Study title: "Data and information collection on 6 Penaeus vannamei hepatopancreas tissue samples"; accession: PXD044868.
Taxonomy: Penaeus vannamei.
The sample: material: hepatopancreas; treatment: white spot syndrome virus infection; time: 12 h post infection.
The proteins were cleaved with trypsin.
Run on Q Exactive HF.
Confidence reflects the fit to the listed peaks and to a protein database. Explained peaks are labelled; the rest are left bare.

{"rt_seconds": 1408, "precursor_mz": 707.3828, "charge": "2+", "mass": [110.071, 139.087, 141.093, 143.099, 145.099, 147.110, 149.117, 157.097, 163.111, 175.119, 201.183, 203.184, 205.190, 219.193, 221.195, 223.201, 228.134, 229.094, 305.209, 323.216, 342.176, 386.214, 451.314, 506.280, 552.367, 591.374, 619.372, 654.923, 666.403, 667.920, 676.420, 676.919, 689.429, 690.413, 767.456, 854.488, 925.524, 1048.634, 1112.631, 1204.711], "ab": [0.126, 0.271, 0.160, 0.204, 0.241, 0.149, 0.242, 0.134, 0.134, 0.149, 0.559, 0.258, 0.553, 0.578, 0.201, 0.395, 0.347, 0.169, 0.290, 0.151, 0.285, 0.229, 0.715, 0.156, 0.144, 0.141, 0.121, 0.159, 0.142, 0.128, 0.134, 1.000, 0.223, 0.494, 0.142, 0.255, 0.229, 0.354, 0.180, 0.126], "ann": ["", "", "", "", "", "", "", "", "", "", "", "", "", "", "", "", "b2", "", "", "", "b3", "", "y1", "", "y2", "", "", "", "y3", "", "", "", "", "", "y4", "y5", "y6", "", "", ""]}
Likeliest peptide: INNFASTNTK(itraq8)
Certainty: 99%
Mods: an iTRAQ 8-plex tag on K10
Elemental formula: C54[13C]7H100N17[15N]O20
Monoisotopic mass: 1412.7566 Da
Explained intensity: 21%
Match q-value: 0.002
Precursor neutral mass: 1412.751 Da
Residues the ladder does not order: I1-N2